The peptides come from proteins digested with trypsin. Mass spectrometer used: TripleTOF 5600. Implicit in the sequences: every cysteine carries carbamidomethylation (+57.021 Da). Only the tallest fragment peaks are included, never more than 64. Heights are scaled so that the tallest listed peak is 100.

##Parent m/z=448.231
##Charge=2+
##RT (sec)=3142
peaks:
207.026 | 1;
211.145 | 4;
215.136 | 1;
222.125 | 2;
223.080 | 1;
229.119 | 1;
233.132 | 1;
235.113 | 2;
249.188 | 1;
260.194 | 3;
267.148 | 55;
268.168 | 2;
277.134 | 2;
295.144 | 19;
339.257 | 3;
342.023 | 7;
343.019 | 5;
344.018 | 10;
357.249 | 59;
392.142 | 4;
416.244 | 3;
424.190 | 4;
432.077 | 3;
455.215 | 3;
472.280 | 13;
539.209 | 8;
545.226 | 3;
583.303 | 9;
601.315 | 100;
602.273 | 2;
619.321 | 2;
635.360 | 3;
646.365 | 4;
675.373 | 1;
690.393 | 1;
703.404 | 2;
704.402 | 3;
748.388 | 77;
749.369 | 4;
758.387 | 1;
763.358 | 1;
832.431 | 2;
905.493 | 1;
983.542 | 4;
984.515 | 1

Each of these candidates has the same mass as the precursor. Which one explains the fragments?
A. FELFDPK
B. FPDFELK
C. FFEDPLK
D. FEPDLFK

The answer is C, FFEDPLK. Matched b and y ions by option: 1 for A, 2 for B, 8 for C and 2 for D.

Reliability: secure
Peak identities:
m/z 211.145: internal PL
m/z 260.194: y_2
m/z 267.148: a_2
m/z 277.134: b_2-H2O
m/z 295.144: b_2
m/z 357.249: y_3
m/z 392.142: internal FED
m/z 424.190: b_3
m/z 455.215: internal EDPL
m/z 472.280: y_4
m/z 539.209: b_4
m/z 583.303: y_5-H2O
m/z 601.315: y_5
m/z 748.388: y_6